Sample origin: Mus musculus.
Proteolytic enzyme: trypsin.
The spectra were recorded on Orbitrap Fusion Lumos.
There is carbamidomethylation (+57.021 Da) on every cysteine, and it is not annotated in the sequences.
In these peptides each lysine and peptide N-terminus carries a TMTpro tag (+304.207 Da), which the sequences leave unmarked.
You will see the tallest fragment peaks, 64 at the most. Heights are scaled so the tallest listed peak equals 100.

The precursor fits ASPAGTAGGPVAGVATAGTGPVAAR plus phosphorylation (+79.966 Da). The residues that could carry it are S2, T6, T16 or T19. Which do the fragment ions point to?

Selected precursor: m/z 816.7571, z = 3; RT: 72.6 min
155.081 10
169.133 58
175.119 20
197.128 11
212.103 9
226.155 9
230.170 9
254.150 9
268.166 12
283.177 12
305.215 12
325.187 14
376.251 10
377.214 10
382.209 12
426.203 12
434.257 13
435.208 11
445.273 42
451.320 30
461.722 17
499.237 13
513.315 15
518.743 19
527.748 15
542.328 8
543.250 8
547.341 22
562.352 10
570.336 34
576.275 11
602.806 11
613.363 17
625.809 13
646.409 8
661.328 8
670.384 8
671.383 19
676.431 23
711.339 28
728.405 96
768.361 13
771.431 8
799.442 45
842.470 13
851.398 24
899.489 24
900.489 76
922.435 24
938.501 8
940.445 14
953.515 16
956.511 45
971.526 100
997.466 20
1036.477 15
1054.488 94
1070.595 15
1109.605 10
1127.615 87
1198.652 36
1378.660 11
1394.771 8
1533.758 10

The assignment to S2 agrees with b2 at 543.250, b4 at 711.339 and b5 at 768.361, while the assignment to T6 does not. S2, not T16, is consistent with y11 at 971.526, b9 at 1054.488 and y13 at 1127.615. Agreement with y8 at 728.405, y11 at 971.526 and b9 at 1054.488 is found for S2 but not for T19. S2 bears the modification, and the peptide is AS(ph)PAGTAGGPVAGVATAGTGPVAAR.

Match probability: 99%
Explained peaks: [(971.526, "y11"), (728.405, "y8"), (1054.488, "b9"), (1127.615, "y13"), (900.489, "y10"), (169.133, "internal PV-CO"), (799.442, "y9"), (956.511, "b9-H3PO4"), (445.273, "b2-H3PO4"), (1198.652, "y14"), (570.336, "y6"), (711.339, "b4"), (851.398, "b6-H2O"), (922.435, "b7-H2O"), (899.489, "b8-H3PO4"), (175.119, "y1"), (997.466, "b8"), (671.383, "y7"), (613.363, "b4-H3PO4"), (953.515, "y23^2"), (513.315, "y5"), (1070.595, "y12"), (1036.477, "b9-H2O"), (940.445, "b7"), (325.187, "internal GPVA"), (842.470, "b7-H3PO4"), (768.361, "b5"), (268.166, "internal PVA"), (305.215, "tag ion"), (197.128, "internal PV"), (1378.660, "b13"), (1109.605, "y13-H2O"), (155.081, "internal GP"), (376.251, "b1"), (254.150, "internal GPV"), (212.103, "internal GGP"), (543.250, "b2"), (542.328, "b3-H3PO4"), (1394.771, "y16"), (670.384, "b5-H3PO4"), (771.431, "b6-H3PO4")]